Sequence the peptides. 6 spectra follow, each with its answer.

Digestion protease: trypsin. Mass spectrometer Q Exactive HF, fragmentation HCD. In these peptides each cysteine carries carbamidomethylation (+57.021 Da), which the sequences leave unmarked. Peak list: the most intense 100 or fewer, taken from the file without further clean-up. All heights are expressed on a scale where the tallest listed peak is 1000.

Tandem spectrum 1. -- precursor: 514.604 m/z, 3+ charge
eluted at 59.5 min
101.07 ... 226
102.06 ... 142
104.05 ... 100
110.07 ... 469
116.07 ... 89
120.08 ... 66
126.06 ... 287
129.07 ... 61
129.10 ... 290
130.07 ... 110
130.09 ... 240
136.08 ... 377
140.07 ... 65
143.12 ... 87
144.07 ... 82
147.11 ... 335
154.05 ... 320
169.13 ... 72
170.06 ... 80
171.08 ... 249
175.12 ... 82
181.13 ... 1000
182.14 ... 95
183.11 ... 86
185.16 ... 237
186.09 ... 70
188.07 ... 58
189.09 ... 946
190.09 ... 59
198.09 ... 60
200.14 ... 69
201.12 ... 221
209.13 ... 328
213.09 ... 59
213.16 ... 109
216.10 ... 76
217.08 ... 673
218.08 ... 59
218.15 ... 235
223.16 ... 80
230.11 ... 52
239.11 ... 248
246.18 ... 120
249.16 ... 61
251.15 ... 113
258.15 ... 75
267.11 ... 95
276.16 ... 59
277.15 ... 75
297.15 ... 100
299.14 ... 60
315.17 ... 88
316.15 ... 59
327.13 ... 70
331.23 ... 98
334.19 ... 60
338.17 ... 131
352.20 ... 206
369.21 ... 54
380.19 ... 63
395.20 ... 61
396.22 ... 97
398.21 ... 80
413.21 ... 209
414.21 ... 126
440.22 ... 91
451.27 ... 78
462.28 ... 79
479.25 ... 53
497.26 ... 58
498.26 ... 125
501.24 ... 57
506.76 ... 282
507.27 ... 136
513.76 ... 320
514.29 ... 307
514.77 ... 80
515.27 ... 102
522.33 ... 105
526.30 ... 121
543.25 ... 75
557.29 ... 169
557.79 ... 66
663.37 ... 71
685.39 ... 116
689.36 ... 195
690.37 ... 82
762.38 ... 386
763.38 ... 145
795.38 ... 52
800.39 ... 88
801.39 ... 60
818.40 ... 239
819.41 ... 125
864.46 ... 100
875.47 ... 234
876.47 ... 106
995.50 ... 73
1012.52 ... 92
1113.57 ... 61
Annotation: 147.11 y1 +K | 218.15 y2 +A | 331.23 y3 +L | 462.28 y4 +M | 762.38 y7 +GNE | 875.47 y8 +I | 1012.52 y9 +H | 506.76 y9++ | 1113.57 y10 +T | 557.29 y10++ | 663.37 y12++ +VL | 217.08 b2 +SE | 316.15 b3 +V | 129.10 y1-H2O | 130.09 y1-NH3 | 200.14 y2-H2O | 201.12 y2-NH3 | 995.50 y9-NH3 | 498.26 y9-NH3++ | 189.09 a2 | 334.19 LTH-H2O internal | 352.20 LTH internal | 102.06 immonium E | 104.05 immonium M | 110.07 immonium H | 190.09 a2 isotope | 218.08 b2 isotope | 507.27 y9++ isotope | 557.79 y10++ isotope | 763.38 y7 isotope | 876.47 y8 isotope
Rank 1: SEVLTHIGNEMLAK (prob. 99%)
Modifications: none
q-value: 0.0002
Observed mass: 1540.790 Da

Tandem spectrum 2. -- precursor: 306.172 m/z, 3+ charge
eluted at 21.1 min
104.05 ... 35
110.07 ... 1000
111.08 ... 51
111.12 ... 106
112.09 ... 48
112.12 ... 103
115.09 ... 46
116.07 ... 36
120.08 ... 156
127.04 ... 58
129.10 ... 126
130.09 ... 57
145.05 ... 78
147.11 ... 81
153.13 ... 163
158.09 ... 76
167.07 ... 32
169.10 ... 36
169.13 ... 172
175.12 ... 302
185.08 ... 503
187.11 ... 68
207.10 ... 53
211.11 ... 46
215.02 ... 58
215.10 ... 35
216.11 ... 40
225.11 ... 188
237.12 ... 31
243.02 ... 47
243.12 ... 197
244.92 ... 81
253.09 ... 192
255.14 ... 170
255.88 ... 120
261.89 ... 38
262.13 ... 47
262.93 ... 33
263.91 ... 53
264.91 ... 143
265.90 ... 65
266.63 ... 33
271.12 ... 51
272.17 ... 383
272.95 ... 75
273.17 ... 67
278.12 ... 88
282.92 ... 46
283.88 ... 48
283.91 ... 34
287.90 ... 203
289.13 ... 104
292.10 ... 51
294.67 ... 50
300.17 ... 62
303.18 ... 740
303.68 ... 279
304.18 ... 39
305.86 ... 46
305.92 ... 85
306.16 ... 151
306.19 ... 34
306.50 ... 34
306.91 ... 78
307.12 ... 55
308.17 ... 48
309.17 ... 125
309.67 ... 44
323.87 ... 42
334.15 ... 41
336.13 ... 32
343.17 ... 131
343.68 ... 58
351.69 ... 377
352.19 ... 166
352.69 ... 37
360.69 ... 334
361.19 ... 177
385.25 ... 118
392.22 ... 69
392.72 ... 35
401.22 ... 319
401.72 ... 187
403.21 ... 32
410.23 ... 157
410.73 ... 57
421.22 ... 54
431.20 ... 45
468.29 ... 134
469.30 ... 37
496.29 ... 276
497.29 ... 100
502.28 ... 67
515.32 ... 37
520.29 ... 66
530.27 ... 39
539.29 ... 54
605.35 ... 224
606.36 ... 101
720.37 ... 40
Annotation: 175.12 y1 +R | 272.17 y2 +P | 385.25 y3 +L | 266.63 b4++ | 158.09 y1-NH3 | 255.14 y2-NH3 | 300.17 p-H2O+++ | 112.09 immonium R-NH3 | 273.17 y2 isotope
Rank 1: RPDYLPR (prob. 90%)
Modifications: none
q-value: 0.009
Observed mass: 915.494 Da

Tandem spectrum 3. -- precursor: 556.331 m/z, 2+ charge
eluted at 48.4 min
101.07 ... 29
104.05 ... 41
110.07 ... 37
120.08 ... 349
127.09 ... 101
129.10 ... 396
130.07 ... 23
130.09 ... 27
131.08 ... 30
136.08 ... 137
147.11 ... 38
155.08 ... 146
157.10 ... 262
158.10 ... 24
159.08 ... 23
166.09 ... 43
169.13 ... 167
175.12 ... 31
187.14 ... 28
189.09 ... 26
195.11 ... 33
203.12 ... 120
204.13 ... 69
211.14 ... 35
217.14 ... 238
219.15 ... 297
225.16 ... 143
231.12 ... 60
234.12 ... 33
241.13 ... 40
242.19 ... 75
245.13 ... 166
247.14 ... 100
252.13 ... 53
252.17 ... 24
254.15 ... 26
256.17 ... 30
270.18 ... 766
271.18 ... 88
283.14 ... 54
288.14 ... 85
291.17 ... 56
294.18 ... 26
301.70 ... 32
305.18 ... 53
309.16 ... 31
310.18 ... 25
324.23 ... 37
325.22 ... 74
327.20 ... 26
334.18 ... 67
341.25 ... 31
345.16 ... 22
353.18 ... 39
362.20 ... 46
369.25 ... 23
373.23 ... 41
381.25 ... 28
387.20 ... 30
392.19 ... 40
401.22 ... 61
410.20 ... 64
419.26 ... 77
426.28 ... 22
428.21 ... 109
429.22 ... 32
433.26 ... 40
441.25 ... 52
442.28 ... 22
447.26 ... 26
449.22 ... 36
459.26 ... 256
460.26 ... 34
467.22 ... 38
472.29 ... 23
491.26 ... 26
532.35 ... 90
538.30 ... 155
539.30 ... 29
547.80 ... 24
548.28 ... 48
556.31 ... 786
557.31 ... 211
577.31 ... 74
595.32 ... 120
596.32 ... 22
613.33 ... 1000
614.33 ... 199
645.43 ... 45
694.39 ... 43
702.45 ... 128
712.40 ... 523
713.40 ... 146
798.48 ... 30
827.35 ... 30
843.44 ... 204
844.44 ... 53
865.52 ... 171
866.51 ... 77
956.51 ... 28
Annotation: 147.11 y1 +K | 204.13 y2 +G | 291.17 y3 +S | 419.26 y4 +K | 532.35 y5 +L | 645.43 y6 +I | 702.45 y7 +G | 865.52 y8 +Y | 433.26 y8++ | 247.14 b2 +VF | 410.20 b3 +Y | 467.22 b4 +G | 129.10 y1-H2O | 130.09 y1-NH3 | 392.19 b3-H2O | 449.22 b4-H2O | 219.15 a2 | 334.18 YGI internal | 447.26 YGIL internal | 120.08 immonium F | 136.08 immonium Y | 866.51 y8 isotope
Rank 1: VFYGILKSGK (prob. 99%)
Modifications: none
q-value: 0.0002
Observed mass: 1110.647 Da

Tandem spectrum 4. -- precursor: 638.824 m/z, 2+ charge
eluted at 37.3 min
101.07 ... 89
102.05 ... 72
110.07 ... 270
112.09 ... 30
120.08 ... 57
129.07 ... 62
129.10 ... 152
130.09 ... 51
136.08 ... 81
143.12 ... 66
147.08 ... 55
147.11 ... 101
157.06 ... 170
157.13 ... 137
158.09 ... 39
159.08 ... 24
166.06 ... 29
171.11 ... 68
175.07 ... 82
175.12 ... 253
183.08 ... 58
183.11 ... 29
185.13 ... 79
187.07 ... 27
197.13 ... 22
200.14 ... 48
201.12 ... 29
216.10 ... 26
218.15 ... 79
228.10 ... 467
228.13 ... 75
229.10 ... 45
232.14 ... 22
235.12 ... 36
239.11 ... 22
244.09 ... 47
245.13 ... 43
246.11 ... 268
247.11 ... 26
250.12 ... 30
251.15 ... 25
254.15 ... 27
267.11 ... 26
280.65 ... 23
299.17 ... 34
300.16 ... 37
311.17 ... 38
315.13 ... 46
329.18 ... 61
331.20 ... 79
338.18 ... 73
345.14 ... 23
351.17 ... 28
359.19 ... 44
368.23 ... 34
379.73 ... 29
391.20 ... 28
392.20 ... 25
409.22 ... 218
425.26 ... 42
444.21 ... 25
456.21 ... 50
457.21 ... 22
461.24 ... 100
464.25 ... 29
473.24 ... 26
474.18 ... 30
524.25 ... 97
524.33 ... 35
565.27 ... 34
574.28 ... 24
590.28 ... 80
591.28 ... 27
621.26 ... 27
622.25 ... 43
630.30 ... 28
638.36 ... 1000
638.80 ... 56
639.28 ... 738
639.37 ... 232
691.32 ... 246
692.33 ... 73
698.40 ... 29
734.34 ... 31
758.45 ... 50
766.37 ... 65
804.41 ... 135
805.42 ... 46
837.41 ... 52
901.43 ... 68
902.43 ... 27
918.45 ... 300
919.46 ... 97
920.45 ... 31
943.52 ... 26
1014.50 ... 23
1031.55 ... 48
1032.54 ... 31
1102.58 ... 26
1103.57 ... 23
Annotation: 147.11 y1 +K | 218.15 y2 +A | 461.24 y4 +NE | 590.28 y5 +E | 691.32 y6 +T | 804.41 y7 +L | 918.45 y8 +N | 1031.55 y9 +I | 1102.58 y10 +A | 175.07 b2 +SS | 246.11 b3 +A | 359.19 b4 +I | 473.24 b5 +N | 129.10 y1-H2O | 130.09 y1-NH3 | 200.14 y2-H2O | 201.12 y2-NH3 | 329.18 y3-H2O | 444.21 y4-NH3 | 901.43 y8-NH3 | 1014.50 y9-NH3 | 157.06 b2-H2O | 228.10 b3-H2O | 456.21 b5-NH3 | 147.08 a2 | 331.20 a4 | 157.13 AI-CO internal | 159.08 SA internal | 185.13 AI internal | 216.10 EN-CO internal | 228.13 IN internal | 244.09 EN internal | 299.17 AIN internal | 315.13 NEA internal | 345.14 TEN internal | 474.18 TENE internal | 102.05 immonium E | 229.10 b3-H2O isotope | 247.11 b3 isotope | 591.28 y5 isotope | 692.33 y6 isotope | 805.42 y7 isotope | 902.43 y8-NH3 isotope | 919.46 y8 isotope | 1103.57 y10 isotope
Rank 1: SSAINLTENEAK (prob. 99%)
Modifications: none
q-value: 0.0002
Observed mass: 1275.633 Da

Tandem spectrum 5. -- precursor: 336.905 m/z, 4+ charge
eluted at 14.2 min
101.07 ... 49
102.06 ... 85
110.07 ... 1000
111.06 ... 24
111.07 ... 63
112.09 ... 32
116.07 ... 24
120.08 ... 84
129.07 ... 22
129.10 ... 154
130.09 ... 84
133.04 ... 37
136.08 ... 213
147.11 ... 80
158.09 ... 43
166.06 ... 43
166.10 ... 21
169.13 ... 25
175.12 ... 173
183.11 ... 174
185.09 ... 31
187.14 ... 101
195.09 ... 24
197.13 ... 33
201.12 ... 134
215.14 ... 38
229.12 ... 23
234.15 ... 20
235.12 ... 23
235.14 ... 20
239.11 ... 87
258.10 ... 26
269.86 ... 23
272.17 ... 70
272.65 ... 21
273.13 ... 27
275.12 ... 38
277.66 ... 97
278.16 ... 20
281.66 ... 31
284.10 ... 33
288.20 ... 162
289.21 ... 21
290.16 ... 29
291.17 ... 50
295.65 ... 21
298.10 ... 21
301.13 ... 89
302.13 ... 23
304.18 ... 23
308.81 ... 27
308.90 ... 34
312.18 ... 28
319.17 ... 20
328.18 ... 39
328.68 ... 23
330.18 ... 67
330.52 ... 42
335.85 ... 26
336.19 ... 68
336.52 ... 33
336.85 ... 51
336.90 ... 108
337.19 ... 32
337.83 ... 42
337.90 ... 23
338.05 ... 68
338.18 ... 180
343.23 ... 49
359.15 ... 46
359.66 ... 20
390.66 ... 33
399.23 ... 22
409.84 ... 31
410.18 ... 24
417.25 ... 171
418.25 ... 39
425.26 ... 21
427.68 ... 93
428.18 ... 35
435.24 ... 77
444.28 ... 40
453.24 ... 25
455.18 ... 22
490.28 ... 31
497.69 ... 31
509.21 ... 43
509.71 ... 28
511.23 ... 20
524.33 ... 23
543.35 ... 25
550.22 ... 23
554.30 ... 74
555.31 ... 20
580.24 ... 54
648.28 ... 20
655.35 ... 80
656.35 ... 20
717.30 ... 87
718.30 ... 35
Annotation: 147.11 y1 +K | 234.15 y2 +S | 291.17 y3 +G | 580.24 y5 +CE | 717.30 y6 +H | 359.15 y6++ | 427.68 y7++ +H | 509.21 y8++ +Y | 229.12 b2 +VE | 129.10 y1-H2O | 130.09 y1-NH3 | 201.12 a2 | 102.06 immonium E | 110.07 immonium H | 133.04 immonium C(cam) | 136.08 immonium Y | 111.07 immonium H isotope | 359.66 y6++ isotope | 428.18 y7++ isotope | 509.71 y8++ isotope | 718.30 y6 isotope
Rank 1: VEVYHHCEGSK (prob. 99%)
Modifications: only the fixed ones
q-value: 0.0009
Observed mass: 1343.591 Da

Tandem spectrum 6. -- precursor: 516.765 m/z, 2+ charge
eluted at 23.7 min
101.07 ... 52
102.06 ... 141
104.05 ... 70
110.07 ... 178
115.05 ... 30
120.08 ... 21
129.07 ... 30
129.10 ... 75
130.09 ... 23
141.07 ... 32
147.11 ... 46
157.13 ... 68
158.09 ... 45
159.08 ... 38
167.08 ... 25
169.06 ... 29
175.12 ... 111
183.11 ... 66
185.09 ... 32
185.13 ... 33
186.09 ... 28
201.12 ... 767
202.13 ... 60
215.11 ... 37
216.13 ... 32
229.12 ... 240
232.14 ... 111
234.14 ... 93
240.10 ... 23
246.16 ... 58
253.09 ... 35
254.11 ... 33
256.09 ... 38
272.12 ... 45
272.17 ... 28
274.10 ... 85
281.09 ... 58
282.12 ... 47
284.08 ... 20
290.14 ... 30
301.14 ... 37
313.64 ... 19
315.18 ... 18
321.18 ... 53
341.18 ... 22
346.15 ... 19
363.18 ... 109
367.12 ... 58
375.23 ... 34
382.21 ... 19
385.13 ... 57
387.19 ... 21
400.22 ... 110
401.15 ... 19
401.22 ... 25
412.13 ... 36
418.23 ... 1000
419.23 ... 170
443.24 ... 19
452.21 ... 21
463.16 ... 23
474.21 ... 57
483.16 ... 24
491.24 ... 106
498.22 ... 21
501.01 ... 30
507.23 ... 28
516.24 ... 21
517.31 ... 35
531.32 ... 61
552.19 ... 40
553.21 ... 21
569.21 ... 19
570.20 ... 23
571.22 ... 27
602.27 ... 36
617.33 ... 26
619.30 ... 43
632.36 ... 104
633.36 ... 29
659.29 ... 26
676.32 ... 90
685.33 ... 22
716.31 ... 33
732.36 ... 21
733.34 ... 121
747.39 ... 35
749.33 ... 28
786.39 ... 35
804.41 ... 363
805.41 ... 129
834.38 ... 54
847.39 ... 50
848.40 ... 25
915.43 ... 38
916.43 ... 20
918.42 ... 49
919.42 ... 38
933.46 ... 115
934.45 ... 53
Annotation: 147.11 y1 +K | 234.14 y2 +S | 321.18 y3 +S | 418.23 y4 +P | 531.32 y5 +L | 632.36 y6 +T | 747.39 y7 +D | 804.41 y8 +G | 933.46 y9 +E | 229.12 b2 +VE | 129.10 y1-H2O | 130.09 y1-NH3 | 216.13 y2-H2O | 400.22 y4-H2O | 786.39 y8-H2O | 915.43 y9-H2O | 201.12 a2 | 167.08 PS-H2O internal | 185.09 PS internal | 254.11 PSS-H2O internal | 256.09 GDT-H2O internal | 272.12 PSS internal | 274.10 GDT internal | 387.19 GDTL internal | 102.06 immonium E | 202.13 a2 isotope | 401.22 y4-H2O isotope | 419.23 y4 isotope | 633.36 y6 isotope | 805.41 y8 isotope | 916.43 y9-H2O isotope
Rank 1: VEGDTLPSSK (prob. 99%)
Modifications: none
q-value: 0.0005
Observed mass: 1031.515 Da